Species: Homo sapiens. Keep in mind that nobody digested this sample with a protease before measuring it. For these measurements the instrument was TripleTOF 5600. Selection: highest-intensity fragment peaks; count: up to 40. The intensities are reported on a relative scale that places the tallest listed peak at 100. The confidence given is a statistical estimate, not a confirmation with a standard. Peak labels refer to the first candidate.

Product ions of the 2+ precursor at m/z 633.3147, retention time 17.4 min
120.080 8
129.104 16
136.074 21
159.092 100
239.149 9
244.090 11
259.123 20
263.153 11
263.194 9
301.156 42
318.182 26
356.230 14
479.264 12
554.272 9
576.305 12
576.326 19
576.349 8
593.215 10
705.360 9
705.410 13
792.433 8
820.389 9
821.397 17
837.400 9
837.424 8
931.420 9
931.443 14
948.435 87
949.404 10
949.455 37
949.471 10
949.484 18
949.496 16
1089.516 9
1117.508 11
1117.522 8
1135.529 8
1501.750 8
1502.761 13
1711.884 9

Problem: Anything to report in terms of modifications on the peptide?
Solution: No.

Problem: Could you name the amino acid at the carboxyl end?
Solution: L/I, leucine or isoleucine.

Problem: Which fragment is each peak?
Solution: 318.182 (y(2)), 356.230 (b(3)), 576.305 (b(5)), 705.360 (b(6)), 820.389 (b(7)), 948.435 (b(8)), 239.149 (b(2)-H2O), 931.420 (b(8)-NH3), 1117.508 (b(9)-NH3), 136.074 (immonium Y), 159.092 (immonium W)

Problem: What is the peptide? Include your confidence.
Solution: KQVGYEDQWL - firm, 99%

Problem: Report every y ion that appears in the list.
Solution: y2.

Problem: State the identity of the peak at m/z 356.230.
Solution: mz=356.230; ion=b(3); description=the first 3 residues (KQV), charge 1+

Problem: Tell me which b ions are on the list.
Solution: b3, b5, b6, b7 and b8.

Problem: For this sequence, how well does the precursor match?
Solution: With a calculated m/z of 633.3117, the error comes to +4.8 ppm.